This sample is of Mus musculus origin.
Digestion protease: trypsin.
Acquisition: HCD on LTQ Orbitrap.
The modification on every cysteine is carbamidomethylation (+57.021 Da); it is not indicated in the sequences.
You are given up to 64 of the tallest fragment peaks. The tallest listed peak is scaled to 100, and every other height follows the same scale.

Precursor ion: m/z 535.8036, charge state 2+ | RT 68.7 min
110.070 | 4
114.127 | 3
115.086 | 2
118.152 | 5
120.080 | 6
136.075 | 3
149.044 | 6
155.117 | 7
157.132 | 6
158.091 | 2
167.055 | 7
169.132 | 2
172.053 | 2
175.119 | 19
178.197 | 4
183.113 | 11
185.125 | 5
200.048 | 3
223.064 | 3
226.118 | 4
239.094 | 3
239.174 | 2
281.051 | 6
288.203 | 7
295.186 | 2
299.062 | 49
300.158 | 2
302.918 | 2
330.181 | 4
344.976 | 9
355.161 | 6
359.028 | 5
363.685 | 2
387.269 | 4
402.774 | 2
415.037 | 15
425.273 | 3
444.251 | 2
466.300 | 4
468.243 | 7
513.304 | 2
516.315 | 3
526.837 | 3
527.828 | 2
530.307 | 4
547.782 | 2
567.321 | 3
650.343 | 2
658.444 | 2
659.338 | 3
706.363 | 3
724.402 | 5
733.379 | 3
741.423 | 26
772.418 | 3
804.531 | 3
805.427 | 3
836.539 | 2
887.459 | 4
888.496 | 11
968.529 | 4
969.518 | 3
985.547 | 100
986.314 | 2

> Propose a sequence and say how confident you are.
[Dimethyl]-GPFPQELVR (good, 90%)

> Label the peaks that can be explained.
immonium F = 120.080 | a2 = 155.117 | y1-NH3 = 158.091 | y1 = 175.119 | b2 = 183.113 | int. PQ = 226.118 | b3 = 330.181 | int. PQE = 355.161 | y3 = 387.269 | int. PQEL = 468.243 | y4 = 516.315 | y6-NH3 = 724.402 | y6 = 741.423 | y7 = 888.496 | y8-NH3 = 968.529 | y8 = 985.547

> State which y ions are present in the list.
y1, y3, y4, y6, y7 and y8.

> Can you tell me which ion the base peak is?
The ion observed at m/z 985.547 is y8. It represents the last 8 residues (PFPQELVR), charge 1+.